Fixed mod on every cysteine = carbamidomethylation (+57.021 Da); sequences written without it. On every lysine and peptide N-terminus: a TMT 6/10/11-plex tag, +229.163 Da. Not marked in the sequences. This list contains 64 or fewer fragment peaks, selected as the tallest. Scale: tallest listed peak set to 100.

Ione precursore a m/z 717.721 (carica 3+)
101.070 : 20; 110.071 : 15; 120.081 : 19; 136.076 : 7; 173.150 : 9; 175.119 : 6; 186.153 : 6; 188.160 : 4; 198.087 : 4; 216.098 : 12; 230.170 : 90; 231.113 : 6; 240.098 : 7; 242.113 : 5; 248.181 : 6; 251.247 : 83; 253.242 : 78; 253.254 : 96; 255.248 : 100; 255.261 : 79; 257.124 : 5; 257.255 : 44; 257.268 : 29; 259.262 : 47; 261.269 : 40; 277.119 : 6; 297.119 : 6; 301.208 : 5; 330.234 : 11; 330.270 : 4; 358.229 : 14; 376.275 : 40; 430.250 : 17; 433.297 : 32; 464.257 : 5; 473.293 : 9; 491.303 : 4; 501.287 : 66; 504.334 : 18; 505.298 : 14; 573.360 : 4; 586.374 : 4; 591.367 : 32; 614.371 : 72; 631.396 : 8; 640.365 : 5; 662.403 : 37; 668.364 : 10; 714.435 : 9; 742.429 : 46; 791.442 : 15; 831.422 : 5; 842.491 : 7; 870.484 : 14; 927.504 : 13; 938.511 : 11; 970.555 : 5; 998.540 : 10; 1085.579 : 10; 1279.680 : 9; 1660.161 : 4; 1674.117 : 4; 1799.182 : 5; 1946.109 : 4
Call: AEALQQGASQFEASAGK
P(correct): 0.99
Mods: only the fixed ones
Formula: C87[13C]8H153N23[15N]2O31
Theoretical neutral mass: 2150.1373 Da
Intensity explained: 44%
Bond coverage: 16 of 16
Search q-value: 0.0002
From protein: Vesicle-associated membrane protein 3 (MGAL_10B049667, A0A8B6GH37)
Measured neutral mass: 2150.141 Da
Order not shown by the fragments: none
Interpreted peaks:
y1 376.275
y2 433.297
y3 504.334
y4 591.367
y5 662.403
y6 791.442
y7 938.511
b1 301.208
b2 430.250
b3 501.287
b4 614.371
b5 742.429
b6 870.484
b7 927.504
b8 998.540
b9 1085.579
y4-18 573.360
a3 473.293
a4 586.374
a5 714.435
a6 842.491
a8 970.555
internal-GAS-18 198.087
internal-GAS 216.098
internal-QGA 257.124
immonium Q 101.070
immonium F 120.081
whole tag 230.170

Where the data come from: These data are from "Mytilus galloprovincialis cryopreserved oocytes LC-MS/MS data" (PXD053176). The sample material stems from Mytilus galloprovincialis. Recorded for this sample: material: oocytes; multiplexed conditions: seawater control, DMSO 1.5 M, ethylene glycol 1.5 M, each cryoprotectant with flash freezing or monitored slow freezing; fraction: 5. Proteolysis: trypsin. Measured on LTQ Orbitrap Elite.